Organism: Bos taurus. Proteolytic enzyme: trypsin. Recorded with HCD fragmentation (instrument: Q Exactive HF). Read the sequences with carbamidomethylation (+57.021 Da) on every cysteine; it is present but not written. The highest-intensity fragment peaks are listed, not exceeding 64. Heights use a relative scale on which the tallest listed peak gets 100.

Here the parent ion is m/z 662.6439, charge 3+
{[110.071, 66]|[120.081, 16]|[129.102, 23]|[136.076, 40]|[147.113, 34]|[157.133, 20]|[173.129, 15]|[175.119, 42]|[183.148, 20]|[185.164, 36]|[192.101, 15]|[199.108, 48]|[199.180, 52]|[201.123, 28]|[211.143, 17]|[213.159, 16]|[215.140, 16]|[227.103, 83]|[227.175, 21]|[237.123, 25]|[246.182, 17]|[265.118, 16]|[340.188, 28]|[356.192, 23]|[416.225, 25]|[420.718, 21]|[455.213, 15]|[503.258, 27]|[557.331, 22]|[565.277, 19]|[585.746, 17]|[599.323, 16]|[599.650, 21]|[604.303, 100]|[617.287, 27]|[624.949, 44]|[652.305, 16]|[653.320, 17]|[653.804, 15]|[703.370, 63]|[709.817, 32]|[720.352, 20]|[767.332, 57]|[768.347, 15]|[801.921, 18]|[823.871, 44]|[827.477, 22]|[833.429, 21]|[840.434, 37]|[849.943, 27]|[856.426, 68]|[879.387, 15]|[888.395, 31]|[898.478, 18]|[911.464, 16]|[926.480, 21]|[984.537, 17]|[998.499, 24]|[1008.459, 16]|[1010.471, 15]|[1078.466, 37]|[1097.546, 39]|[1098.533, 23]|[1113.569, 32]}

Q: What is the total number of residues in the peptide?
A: 19 residues.

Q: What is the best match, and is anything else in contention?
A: IPEIDSSDMSAHVTSPSGR
Confidence in the match: very high

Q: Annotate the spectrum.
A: y1 (175.119) | y4 (416.225) | y5 (503.258) | y6 (604.303) | y7 (703.370) | y8 (840.434) | y8++ (420.718) | y9 (911.464) | y10 (998.499) | y11++ (565.277) | y14++ (709.817) | y15++ (767.332) | y16++ (823.871) | y17++ (888.395) | y18+++ (624.949) | b2 (211.143) | b3 (340.188) | y17-H2O++ (879.387) | a2 (183.148) | int(PEID) (455.213) | immonium H (110.071)